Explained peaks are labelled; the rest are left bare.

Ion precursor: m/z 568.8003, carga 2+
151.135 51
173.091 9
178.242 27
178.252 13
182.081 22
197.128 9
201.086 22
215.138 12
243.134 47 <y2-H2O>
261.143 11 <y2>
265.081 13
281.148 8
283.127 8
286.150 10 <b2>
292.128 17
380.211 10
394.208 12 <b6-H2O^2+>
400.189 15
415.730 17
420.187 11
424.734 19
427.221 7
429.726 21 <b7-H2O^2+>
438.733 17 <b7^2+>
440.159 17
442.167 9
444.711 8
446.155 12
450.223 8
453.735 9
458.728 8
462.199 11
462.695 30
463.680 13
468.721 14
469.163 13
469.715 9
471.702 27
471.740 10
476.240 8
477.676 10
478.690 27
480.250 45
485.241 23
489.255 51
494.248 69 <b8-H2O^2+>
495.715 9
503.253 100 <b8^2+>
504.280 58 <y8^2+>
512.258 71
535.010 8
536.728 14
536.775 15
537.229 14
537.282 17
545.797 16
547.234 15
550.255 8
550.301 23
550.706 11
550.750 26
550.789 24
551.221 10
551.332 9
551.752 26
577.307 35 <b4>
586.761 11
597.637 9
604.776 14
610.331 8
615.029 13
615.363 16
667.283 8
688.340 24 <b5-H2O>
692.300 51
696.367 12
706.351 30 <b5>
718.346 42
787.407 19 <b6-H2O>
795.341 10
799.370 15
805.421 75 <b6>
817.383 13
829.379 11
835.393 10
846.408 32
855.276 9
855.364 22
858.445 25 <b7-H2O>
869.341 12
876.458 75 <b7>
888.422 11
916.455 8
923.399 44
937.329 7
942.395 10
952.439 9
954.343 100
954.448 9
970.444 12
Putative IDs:
1) ERYKEVAEL	very strong
Modified residues: none; Formula: C50H81N13O17; Error: -1.1 ppm; Explained intensity: 30%; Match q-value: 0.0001; Protein match: Spectrin beta chain, non-erythrocytic 1 (SPTBN1, Q01082); Residues: 829-837; Measured neutral mass: 1135.586 Da; Order not fixed by the main ion series: Y3-K4

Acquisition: Origin (species): Homo sapiens. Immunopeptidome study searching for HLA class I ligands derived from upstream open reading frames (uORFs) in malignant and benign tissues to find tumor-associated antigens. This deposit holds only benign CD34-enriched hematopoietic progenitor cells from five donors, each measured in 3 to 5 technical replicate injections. Recorded for this sample: material: CD34-enriched hematopoietic progenitor cells from mobilized blood; clinical group: benign (no hematological malignancy); extract: HLA class I peptides (W6/32 immunoaffinity); method: nano-LC-MS/MS, Orbitrap Fusion Lumos, CID, positive. No protease step here; the peptides were measured undigested. Tandem mass spectra were obtained by CID.